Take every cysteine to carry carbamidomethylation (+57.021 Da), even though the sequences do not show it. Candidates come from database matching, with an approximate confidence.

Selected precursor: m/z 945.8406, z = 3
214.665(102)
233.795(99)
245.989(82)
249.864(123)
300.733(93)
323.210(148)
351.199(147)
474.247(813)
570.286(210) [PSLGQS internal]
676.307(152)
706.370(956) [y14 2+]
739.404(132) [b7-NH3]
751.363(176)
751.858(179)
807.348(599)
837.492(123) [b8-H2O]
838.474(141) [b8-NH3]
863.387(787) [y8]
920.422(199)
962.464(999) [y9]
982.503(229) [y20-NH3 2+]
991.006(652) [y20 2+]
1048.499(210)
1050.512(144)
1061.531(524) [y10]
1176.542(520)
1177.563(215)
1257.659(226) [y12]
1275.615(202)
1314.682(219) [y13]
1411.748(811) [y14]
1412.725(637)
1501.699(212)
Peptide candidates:
#1 LVNTLNTVPSLGQSPGPVVVSNNSSAQR	fairly high, 90%
Modifications: none
Elemental formula: C120H203N37O42
Error: +4.0 ppm
Bonds covered: 7 of 27
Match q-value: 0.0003
Protein: Pogo transposable element with ZNF domain (Pogz, Q8BZH4)
Protein positions: 320-347
Species: Mus musculus
Precursor neutral mass: 2834.500 Da

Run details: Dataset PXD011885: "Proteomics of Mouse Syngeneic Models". In terms of species, the sample is from Mus musculus. Recorded for this sample: strain: LLCsr; tumor type: lung cancer; extract: membrane-enriched fraction. Protein cleavage by trypsin. Fragmentation was carried out by HCD, with Q Exactive as the instrument.